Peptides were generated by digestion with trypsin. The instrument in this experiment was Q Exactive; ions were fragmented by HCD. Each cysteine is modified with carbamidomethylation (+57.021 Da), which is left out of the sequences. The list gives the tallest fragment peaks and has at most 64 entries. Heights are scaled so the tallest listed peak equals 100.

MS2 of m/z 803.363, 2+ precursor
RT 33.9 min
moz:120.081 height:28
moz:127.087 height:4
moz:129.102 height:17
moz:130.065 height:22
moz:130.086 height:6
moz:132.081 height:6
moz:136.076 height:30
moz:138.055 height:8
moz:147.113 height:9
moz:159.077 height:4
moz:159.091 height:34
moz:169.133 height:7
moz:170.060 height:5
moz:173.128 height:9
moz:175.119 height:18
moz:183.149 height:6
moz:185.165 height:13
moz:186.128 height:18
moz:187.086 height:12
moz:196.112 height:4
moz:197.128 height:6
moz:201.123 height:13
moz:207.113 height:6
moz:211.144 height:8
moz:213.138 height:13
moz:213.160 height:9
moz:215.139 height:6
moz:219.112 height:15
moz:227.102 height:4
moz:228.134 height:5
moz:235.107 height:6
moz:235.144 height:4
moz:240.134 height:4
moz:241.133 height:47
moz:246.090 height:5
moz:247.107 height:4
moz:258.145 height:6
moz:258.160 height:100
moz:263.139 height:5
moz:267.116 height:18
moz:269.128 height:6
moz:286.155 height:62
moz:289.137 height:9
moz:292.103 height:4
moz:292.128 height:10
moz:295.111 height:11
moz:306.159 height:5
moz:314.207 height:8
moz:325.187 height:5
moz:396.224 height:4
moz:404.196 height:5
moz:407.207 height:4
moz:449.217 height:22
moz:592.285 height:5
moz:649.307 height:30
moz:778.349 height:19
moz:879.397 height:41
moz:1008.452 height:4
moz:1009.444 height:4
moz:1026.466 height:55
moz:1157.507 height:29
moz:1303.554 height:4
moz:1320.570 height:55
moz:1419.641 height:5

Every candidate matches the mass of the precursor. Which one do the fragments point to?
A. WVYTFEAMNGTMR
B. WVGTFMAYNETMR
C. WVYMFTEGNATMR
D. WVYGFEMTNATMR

WVYMFTEGNATMR, labeled C.

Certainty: confident
Matched peaks: 120.081 [immonium F] | 136.076 [immonium Y] | 159.091 [immonium W] | 175.119 [y1] | 235.144 [internal-VY-28] | 258.160 [a2] | 263.139 [internal-VY] | 267.116 [internal-YM-28] | 286.155 [b2] | 295.111 [internal-YM] | 306.159 [y2] | 407.207 [y3] | 449.217 [b3] | 592.285 [y5] | 649.307 [y6] | 778.349 [y7] | 879.397 [y8] | 1008.452 [y9-18] | 1009.444 [y9-17] | 1026.466 [y9] | 1157.507 [y10] | 1303.554 [y11-17] | 1320.570 [y11] | 1419.641 [y12]